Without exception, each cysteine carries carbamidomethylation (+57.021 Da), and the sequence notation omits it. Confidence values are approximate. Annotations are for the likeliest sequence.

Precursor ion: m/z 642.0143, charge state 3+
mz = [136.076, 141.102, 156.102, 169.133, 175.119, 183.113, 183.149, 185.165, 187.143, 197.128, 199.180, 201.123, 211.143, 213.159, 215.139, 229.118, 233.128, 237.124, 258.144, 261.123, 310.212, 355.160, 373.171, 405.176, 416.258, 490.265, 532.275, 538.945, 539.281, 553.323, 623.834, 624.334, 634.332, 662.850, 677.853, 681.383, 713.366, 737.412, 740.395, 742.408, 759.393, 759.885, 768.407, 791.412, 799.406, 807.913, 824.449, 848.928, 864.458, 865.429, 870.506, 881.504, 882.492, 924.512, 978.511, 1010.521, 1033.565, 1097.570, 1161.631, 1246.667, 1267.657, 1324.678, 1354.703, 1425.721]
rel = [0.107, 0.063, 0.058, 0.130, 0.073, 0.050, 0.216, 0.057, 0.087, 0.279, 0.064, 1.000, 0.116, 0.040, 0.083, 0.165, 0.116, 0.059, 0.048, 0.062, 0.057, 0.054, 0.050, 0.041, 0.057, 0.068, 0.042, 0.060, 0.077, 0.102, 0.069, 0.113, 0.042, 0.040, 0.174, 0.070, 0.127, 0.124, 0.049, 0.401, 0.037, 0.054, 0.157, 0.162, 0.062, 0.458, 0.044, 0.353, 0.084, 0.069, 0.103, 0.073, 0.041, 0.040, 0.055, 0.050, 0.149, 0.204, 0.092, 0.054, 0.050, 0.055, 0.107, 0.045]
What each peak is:
immonium Y: 136.076
a2: 169.133
y1: 175.119
b2: 197.128
int SGI: 258.144
b3: 310.212
int PYSG: 405.176
y3: 416.258
y14^3: 538.945
y14^3 M+1: 539.281
y4: 553.323
y11^2: 634.332
y12^2: 677.853
y5: 681.383
y13^2: 759.393
y6: 768.407
y14-NH3^2: 799.406
y14^2: 807.913
y15^2: 864.458
y7: 881.504
y8: 1010.521
y9: 1097.570
y11: 1267.657
y12: 1354.703
Candidates, best first:
* VPLPYSGISELSQHQLR | 99%
Modifications: none
Elemental formula: C86H138N24O26
Theoretical neutral mass: 1923.0214 Da
Intensity explained: 36%
Backbone bonds with an ion: 13 of 16
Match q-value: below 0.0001
Stretches of unproven order: V1-P2, G7-I8, Q15-L16
Another precursor seems to contribute: DIDGVTYQYKPIRDEL, 3+, precursor 642.33. Ions: b2 229.118, y4 532.275, y6 742.408, y7 870.506, y8 1033.565, y9 1161.631

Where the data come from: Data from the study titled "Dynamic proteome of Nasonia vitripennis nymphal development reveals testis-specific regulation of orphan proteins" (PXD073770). Sample from Nasonia vitripennis. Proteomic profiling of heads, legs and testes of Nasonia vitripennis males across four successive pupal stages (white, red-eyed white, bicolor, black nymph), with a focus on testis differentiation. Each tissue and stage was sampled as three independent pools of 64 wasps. The peptides result from digestion with trypsin. Instrument: Q Exactive HF.